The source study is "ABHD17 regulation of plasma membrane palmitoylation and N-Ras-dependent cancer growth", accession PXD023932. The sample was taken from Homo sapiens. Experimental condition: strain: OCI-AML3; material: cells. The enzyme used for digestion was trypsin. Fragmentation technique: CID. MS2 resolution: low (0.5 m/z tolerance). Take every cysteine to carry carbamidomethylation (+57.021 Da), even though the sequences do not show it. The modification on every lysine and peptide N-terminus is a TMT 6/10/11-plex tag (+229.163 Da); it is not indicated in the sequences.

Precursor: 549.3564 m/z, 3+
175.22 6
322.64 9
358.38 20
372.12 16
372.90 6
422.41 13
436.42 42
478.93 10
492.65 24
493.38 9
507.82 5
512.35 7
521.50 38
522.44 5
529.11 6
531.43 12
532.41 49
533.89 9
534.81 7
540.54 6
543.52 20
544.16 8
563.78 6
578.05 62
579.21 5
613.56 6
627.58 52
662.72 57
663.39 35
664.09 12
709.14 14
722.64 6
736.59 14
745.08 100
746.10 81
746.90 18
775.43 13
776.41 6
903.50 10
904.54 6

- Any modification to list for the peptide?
  None.

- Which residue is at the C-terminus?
  Arginine, R.

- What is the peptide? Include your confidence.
  KGVQLGLVAFR
How sure: very high, 99%

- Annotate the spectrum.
  y1	175.22
y2	322.64
y4	492.65
y6	662.72
b4++	436.42
b6++	521.50
b7++	578.05
b8++	627.58
b9++	663.39
b10++	736.59

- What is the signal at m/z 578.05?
  It is b7++ at m/z 578.05: the first 7 residues (KGVQLGL), charge 2+.

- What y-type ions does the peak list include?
  y1, y2, y4 and y6.